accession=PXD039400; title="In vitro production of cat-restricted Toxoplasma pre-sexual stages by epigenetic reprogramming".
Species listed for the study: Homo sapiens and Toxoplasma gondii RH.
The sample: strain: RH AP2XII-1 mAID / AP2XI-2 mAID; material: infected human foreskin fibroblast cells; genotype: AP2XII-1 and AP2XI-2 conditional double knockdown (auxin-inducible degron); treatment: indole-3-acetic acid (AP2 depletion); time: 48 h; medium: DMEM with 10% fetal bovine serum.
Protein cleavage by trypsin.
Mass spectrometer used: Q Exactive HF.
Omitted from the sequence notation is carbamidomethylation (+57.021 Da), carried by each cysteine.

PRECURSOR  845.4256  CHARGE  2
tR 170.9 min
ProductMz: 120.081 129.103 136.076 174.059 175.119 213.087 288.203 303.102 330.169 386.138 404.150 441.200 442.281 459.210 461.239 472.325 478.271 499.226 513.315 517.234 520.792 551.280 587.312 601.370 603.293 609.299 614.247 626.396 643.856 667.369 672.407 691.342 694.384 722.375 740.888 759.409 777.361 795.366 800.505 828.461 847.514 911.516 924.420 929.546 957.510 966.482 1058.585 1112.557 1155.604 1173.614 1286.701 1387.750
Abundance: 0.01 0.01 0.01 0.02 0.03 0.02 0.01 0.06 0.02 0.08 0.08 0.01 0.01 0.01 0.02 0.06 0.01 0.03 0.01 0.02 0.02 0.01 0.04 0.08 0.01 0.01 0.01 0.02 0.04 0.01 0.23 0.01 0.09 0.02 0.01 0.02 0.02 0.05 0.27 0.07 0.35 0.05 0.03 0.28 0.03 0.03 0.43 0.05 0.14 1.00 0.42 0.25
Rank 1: (+42.01)-METLDEEKAEALLR, confident
Matched intensity: 80%
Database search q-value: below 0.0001
Species: Toxoplasma gondii
Observed mass: 1688.837 Da
Ions assigned: 174.059 b1 | 175.119 y1 | 288.203 y2 | 303.102 b2 | 330.169 int TLD | 386.138 b3-H2O | 404.150 b3 | 459.210 int ETLD | 472.325 y4 | 499.226 b4-H2O | 517.234 b4 | 520.792 y9-H2O^2 | 587.312 y10^2 | 601.370 y5 | 614.247 b5-H2O | 643.856 y11^2 | 672.407 y6 | 694.384 y12^2 | 800.505 y7 | 929.546 y8 | 1058.585 y9 | 1155.604 y10-H2O | 1173.614 y10 | 1286.701 y11 | 1387.750 y12